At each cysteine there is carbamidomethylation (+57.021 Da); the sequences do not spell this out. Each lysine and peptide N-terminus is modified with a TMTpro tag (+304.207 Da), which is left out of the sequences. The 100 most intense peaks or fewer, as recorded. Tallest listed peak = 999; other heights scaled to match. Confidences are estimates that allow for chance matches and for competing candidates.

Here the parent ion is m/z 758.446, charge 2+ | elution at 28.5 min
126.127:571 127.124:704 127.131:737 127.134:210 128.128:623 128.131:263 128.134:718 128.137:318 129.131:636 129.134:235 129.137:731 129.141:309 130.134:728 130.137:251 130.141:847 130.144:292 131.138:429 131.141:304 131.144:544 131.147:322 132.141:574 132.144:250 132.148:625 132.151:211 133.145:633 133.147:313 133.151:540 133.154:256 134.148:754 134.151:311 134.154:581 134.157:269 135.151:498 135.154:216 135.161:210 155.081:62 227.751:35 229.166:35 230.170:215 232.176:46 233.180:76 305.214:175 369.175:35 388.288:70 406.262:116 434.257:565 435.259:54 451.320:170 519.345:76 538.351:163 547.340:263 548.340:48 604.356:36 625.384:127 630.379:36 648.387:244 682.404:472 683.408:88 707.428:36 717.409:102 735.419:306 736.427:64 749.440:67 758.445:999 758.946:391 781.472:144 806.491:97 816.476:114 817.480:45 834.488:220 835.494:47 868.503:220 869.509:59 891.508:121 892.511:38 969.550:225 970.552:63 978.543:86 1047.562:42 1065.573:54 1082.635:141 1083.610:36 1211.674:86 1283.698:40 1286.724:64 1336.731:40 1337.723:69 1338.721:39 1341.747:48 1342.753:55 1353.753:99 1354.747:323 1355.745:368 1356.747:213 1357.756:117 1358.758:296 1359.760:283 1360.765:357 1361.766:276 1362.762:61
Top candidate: EITSVGSSK
Confidence in the match: 0.99
Could also be: nothing close
Mods: only the fixed ones
Theoretical neutral mass: 1514.8801 Da
Intensity explained: 86%
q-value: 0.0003
From protein: Translation initiation factor eIF2B subunit delta (EIF2B4, Q9UI10)
Residues: 283-291
Organism: Homo sapiens
Precursor neutral mass: 1514.877 Da
Peaks accounted for: 126.127 (tag reporter) | 127.124 (tag reporter) | 127.131 (tag reporter) | 127.134 (tag reporter) | 128.128 (tag reporter) | 128.131 (tag reporter) | 128.134 (tag reporter) | 128.137 (tag reporter) | 129.131 (tag reporter) | 129.134 (tag reporter) | 129.137 (tag reporter) | 129.141 (tag reporter) | 130.134 (tag reporter) | 130.137 (tag reporter) | 130.141 (tag reporter) | 130.144 (tag reporter) | 131.138 (tag reporter) | 131.141 (tag reporter) | 131.144 (tag reporter) | 131.147 (tag reporter) | 132.141 (tag reporter) | 132.144 (tag reporter) | 132.148 (tag reporter) | 132.151 (tag reporter) | 133.145 (tag reporter) | 133.147 (tag reporter) | 133.151 (tag reporter) | 133.154 (tag reporter) | 134.148 (tag reporter) | 134.151 (tag reporter) | 134.154 (tag reporter) | 134.157 (tag reporter) | 135.151 (tag reporter) | 135.154 (tag reporter) | 135.161 (tag reporter) | 305.214 (intact tag) | 406.262 (a1+) | 434.257 (b1+) | 435.259 (b1+ iso1) | 451.320 (y1+) | 519.345 (a2+) | 538.351 (y2+) | 547.340 (b2+) | 548.340 (b2+ iso1) | 625.384 (y3+) | 630.379 (b3-H2O+) | 648.387 (b3+) | 682.404 (y4+) | 683.408 (y4+ iso1) | 707.428 (a4+) | 717.409 (b4-H2O+) | 735.419 (b4+) | 736.427 (b4+ iso1) | 749.440 (prec-H2O++) | 758.445 (prec++) | 758.946 (prec++ iso1) | 781.472 (y5+) | 806.491 (a5+) | 816.476 (b5-H2O+) | 817.480 (b5-H2O+ iso1) | 834.488 (b5+) | 835.494 (b5+ iso1) | 868.503 (y6+) | 869.509 (y6+ iso1) | 891.508 (b6+) | 892.511 (b6+ iso1) | 969.550 (y7+) | 970.552 (y7+ iso1) | 978.543 (b7+) | 1047.562 (b8-H2O+) | 1065.573 (b8+) | 1082.635 (y8+)

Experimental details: Derived from Homo sapiens. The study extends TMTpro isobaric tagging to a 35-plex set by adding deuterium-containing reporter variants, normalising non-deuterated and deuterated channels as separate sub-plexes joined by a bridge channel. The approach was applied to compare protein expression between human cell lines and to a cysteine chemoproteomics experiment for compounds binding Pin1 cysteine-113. The peptides come from proteins digested with trypsin. Fragmentation was carried out by HCD.